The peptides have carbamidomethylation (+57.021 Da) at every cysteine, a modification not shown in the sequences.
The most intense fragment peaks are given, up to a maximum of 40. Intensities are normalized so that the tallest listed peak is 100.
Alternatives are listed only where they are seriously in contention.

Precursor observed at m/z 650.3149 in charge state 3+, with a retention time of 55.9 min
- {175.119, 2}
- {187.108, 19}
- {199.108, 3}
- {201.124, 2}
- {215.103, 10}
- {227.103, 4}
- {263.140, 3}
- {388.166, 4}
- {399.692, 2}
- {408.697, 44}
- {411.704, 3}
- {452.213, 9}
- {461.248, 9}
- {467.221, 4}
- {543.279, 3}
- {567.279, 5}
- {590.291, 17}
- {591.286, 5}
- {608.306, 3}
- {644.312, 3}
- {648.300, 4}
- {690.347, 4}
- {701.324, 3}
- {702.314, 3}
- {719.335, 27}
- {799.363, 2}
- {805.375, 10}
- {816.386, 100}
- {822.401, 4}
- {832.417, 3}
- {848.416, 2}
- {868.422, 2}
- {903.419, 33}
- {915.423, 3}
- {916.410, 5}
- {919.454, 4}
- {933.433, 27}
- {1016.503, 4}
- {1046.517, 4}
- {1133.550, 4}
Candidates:
  DVAKEFDQLSPEESQAR - secure
Mods: none
Matched intensity: 91%
Bonds covered: 11 of 16
Residues the ladder does not order: D1-V2, A3-E5, S14-A16
Identified fragments:
y1	175.12
a2	187.11
b4-NH3(2+)	199.11
internal LS	201.12
b2	215.10
internal PE	227.10
b5-H2O(2+)	263.14
y7-H2O(2+)	399.69
y7(2+)	408.70
y8(2+)	452.21
y4	461.25
b8(2+)	467.22
b5	543.28
b10(2+)	567.28
y5	590.29
p-H2O(3+)	644.31
b6	690.35
y6-H2O	701.32
y6-NH3	702.31
y6	719.34
y7-NH3	799.36
b7	805.38
y7	816.39
y8	903.42
b8-H2O	915.42
b8-NH3	916.41
b8	933.43
y9	1016.50
b9	1046.52
b10	1133.55

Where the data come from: The sample analysed here came from Cricetulus griseus. The proteins underwent trypsin digestion. The instrument in this experiment was Orbitrap Eclipse; ions were fragmented by HCD.